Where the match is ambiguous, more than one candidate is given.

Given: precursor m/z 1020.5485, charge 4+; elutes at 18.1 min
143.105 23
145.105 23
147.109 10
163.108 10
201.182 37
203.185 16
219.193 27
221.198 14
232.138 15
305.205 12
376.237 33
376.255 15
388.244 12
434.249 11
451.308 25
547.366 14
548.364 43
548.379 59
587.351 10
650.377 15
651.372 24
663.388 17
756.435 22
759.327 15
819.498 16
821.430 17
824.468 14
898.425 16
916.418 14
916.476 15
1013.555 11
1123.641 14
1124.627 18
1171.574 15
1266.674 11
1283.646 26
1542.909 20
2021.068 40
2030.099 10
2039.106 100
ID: (+304.21)-APNLANAGPK(+304.21)PESSSIAQDDEDVDETGVDPK(+304.21)
Assignment confidence: 0.90
PTMs: an iTRAQ 8-plex tag on the N-terminus, an iTRAQ 8-plex tag on K10 and an iTRAQ 8-plex tag on K31 | Formula: C152[13C]21H280N45[15N]3O64 | Calculated monoisotopic mass: 4078.0747 Da | Mass error: +22.1 ppm | Explained intensity: 20% | Backbone bonds with an ion: 9 of 30 | From protein: NAC-A/B domain-containing protein (Ahy_B10g106287, A0A444XAE3) | Neutral mass: 4078.165 Da
Fragment ions: 376.255 b1, 451.308 y1, 548.364 y2, 587.351 b3, 663.388 y3, 819.498 y5, 1013.555 b8, 1542.909 b10, 2030.099 b15

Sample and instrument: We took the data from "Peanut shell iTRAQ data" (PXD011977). Origin (species): Arachis hypogaea. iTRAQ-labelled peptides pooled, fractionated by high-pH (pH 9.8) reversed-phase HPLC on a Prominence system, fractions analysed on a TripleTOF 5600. Recorded for this sample: run type: fraction series; material: shell; extract: high-pH reversed-phase peptide fraction; itraq channels: mixed treatment conditions. The enzyme used for digestion was trypsin. The spectra were recorded on TripleTOF 5600.